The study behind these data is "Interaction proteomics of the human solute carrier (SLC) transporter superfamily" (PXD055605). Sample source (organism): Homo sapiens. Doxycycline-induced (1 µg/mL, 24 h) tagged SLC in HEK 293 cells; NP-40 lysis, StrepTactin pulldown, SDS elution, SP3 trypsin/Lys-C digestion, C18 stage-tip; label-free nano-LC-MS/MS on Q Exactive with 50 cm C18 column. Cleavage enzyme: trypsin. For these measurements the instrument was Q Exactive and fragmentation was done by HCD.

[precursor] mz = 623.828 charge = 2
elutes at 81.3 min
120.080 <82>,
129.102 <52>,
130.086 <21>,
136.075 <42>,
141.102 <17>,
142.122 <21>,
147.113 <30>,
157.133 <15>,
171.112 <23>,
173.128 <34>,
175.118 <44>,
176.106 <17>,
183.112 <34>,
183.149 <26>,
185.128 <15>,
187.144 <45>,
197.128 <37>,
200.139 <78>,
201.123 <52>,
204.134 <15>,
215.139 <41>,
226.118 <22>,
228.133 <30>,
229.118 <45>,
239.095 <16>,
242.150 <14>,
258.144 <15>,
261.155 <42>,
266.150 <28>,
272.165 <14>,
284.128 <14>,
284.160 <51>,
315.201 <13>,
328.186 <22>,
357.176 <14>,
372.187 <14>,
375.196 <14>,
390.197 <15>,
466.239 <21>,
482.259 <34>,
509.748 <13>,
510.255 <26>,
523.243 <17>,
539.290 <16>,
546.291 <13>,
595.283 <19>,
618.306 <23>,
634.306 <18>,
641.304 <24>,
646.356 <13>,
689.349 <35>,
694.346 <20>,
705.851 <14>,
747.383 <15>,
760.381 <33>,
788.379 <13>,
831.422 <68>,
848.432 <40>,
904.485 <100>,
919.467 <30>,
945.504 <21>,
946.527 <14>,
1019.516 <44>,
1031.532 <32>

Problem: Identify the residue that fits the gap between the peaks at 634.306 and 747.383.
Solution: Difference 113.077, in line with leucine or isoleucine (L/I) (residue mass 113.084).

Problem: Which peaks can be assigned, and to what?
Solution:
m/z 147.113: y1 +K
m/z 204.134: y2 +G
m/z 634.306: y6
m/z 747.383: y7 +L
m/z 848.432: y8 +T
m/z 919.467: y9 +A
m/z 229.118: b2 +LD
m/z 328.186: b3 +V
m/z 129.102: y1-18
m/z 130.086: y1-17
m/z 482.259: b5-18
m/z 201.123: a2

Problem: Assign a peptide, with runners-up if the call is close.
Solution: LDVATLEEATGK
Probability: 99%
Alternative assignments: none close

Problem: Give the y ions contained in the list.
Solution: y1, y2, y6, y7, y8 and y9.

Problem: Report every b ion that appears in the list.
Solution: b2 and b3.

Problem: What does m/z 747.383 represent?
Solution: m/z: 747.383 | Ion: y7 | Description: the last 7 residues (LEEATGK), charge 1+